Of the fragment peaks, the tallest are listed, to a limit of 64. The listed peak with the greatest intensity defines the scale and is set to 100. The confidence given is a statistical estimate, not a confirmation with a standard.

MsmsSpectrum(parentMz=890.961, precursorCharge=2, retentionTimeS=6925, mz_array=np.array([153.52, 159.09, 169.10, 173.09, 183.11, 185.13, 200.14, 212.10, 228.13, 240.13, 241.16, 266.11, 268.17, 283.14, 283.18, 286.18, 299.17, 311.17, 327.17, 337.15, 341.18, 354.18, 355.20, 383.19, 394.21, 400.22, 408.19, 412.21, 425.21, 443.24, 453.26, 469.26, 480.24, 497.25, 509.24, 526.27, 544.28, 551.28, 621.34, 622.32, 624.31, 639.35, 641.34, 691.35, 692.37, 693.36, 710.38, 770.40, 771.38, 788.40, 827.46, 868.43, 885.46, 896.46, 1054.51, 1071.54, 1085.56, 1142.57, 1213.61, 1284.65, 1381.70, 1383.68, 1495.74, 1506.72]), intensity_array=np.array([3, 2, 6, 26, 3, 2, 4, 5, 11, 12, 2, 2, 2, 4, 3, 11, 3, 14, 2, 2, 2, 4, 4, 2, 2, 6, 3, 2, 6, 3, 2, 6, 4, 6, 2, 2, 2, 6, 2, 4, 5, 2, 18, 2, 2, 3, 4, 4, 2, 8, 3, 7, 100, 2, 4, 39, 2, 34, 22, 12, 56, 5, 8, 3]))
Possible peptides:
1. TALNPAAAWPFPTGNRP | secure
Mods: none; Elemental formula: C82H121N23O22; Monoisotopic mass: 1779.9057 Da; Share of listed intensity explained: 89%; Bond coverage: 12 of 16; Observed mass: 1779.907 Da; Stretches of unproven order: T1-A2, G14-P17
Fragment assignments:
imm. W 159.09
PA internal 169.10
b2 173.09
AL internal 185.13
LN-CO internal 200.14
NP internal 212.10
LN internal 228.13
PAA internal 240.13
b3-H2O 268.17
NPA internal 283.14
b3 286.18
ALN internal 299.17
PAAA internal 311.17
NPAA internal 354.18
b4-NH3 383.19
b4 400.22
y4 443.24
b5-NH3 480.24
PAAAW internal 497.25
y5-H2O 526.27
y5 544.28
b6-NH3 551.28
b7-H2O 621.34
b7-NH3 622.32
y6-NH3 624.31
y6 641.34
y13^2 691.35
b8-H2O 692.37
b8-NH3 693.36
b8 710.38
y7-H2O 770.40
y7-NH3 771.38
y7 788.40
y8-NH3 868.43
y8 885.46
b9 896.46
y9-NH3 1054.51
y9 1071.54
y10 1142.57
y11 1213.61
y12 1284.65
y13 1381.70
y14 1495.74

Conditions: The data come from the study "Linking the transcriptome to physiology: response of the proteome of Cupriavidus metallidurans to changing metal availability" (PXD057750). The sample analysed here came from Cupriavidus metallidurans CH34. Sample details: medium: Tris-buffered mineral salt medium with sodium gluconate. Enzyme used for proteolysis: trypsin. Recorded with HCD fragmentation (instrument: Orbitrap Exploris 480).